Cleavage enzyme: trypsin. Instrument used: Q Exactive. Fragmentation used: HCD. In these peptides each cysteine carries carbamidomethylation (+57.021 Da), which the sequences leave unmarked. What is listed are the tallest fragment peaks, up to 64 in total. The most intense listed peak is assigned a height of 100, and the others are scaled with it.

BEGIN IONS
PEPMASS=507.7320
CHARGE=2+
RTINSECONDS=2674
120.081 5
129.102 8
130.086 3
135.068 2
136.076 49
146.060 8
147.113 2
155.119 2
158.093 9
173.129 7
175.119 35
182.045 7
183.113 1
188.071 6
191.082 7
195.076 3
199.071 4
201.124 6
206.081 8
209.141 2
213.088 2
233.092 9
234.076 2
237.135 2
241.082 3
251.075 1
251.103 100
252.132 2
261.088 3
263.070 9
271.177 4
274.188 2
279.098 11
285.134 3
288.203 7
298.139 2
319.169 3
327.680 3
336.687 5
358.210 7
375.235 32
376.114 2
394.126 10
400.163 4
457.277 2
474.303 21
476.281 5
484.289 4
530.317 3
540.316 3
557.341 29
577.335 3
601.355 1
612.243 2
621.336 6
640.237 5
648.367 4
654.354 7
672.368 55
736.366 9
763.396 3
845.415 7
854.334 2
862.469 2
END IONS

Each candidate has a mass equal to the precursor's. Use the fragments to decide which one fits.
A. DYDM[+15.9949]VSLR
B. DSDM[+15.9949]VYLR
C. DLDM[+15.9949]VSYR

It is A, DYDM[+15.9949]VSLR. Count of matched b and y ions: 8 for A, 2 for B and 1 for C.

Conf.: confident, 99%
Peak labels:
* 136.076 = imm. Y
* 158.093 = y_1-NH3
* 173.129 = int. SL-CO
* 175.119 = y_1
* 183.113 = int. SL-H2O
* 201.124 = int. SL
* 251.103 = a_2
* 261.088 = b_2-H2O
* 263.070 = int. DM[+15.9949]
* 271.177 = y_2-NH3
* 279.098 = b_2
* 288.203 = y_2
* 358.210 = y_3-NH3
* 375.235 = y_3
* 376.114 = b_3-H2O
* 394.126 = b_3
* 457.277 = y_4-NH3
* 474.303 = y_4
* 557.341 = y_5-CH4SO
* 621.336 = y_5
* 672.368 = y_6-CH4SO
* 736.366 = y_6
Likely co-fragmented peptide: EEDFHVDATTTVR (3+), giving y_2 274.188, y_4 476.281, y_6 648.367, y_7 763.396, y_8 862.469